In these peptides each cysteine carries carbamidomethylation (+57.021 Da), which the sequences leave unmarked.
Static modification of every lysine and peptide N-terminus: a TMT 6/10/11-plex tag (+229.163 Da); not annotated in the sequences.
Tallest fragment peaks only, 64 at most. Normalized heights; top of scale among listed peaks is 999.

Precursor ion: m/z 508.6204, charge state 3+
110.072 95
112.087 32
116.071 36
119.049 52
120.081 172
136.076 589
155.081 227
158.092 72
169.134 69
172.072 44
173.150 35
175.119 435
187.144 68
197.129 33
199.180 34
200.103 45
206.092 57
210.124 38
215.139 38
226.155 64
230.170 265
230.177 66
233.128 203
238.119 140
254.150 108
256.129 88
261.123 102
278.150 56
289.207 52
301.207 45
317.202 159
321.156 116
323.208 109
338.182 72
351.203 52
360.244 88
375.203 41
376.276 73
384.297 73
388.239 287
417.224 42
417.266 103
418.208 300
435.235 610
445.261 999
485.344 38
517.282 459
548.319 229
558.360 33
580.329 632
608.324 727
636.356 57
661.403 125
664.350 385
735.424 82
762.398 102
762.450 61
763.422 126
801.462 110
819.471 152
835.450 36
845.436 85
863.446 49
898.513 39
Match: SAGYPGTLIPYR
Confidence: 0.99
Mods: only the fixed ones; Calculated mass: 1522.8347 Da; Precursor mass error: +3.1 ppm; Bond coverage: 11 of 11; Protein: Dehydrogenase/reductase SDR family member 11 (DHRS11, Q6UWP2); Residues: 57-68; Species: Homo sapiens; Residues the ladder does not order: none
Fragment ions: 112.087 -> immonium R-NH3; 136.076 -> immonium Y; 155.081 -> internal PG; 158.092 -> y1-NH3; 175.119 -> y1; 187.144 -> internal TL-CO; 197.129 -> internal TL-H2O; 215.139 -> internal TL; 230.170 -> whole tag; 233.128 -> internal YP-CO; 238.119 -> internal PGT-H2O; 256.129 -> internal PGT; 261.123 -> internal YP; 289.207 -> a1; 317.202 -> b1; 321.156 -> y2-NH3; 338.182 -> y2; 360.244 -> a2; 388.239 -> b2; 417.224 -> y3-H2O; 417.266 -> a3; 418.208 -> y3-NH3; 435.235 -> y3; 445.261 -> b3; 548.319 -> y4; 580.329 -> a4; 608.324 -> b4; 661.403 -> y5; 762.398 -> b6; 762.450 -> y6; 801.462 -> y7-H2O; 819.471 -> y7; 835.450 -> a7; 845.436 -> b7-H2O; 863.446 -> b7; 898.513 -> y8-H2O

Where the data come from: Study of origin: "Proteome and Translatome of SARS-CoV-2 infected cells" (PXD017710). The sample originates from Homo sapiens. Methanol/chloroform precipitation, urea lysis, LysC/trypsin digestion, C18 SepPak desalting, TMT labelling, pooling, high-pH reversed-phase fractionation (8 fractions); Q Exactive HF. Experimental condition: run type: fraction series; material: cells; fraction: 5. Digest: trypsin. Precursors were fragmented using HCD; instrument: Q Exactive HF.